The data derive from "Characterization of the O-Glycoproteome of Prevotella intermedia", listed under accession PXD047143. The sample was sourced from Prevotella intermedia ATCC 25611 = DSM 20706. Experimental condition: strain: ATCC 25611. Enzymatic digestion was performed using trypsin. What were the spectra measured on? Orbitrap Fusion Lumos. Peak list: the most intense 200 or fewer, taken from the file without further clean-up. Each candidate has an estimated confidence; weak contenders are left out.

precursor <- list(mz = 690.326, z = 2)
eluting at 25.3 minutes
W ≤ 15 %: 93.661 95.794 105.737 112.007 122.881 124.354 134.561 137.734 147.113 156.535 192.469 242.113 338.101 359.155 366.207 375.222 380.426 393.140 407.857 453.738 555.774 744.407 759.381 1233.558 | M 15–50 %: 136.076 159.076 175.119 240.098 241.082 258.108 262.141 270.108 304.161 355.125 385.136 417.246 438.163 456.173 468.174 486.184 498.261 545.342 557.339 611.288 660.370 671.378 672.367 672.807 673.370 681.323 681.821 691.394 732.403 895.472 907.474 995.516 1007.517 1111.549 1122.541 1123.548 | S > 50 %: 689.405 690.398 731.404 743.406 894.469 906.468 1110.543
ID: [Delta:H(2)C(2)]-DQDTYADKLER
Reliability: 90%
Modifications: an acetaldehyde adduct on the N-terminus
Calculated monoisotopic mass: 1378.6365 Da
Share of listed intensity explained: 45%
Bond coverage: 9 of 10
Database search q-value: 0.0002
Observed mass: 1378.637 Da
Order taken from the database: D1-Q2
Fragment assignments:
136.076 imm Y
175.119 y1
242.113 a2
270.108 b2
304.161 y2
366.207 y6^2
385.136 b3
417.246 y3
468.174 b4-18
486.184 b4
498.261 y8^2
545.342 y4
555.774 y9^2
611.288 y10-17^2
660.370 y5
681.323 prec-18^2
681.821 prec-18^2 M+1
731.404 y6
732.403 y6 M+1
894.469 y7
895.472 y7 M+1
995.516 y8
1110.543 y9
1111.549 y9 M+1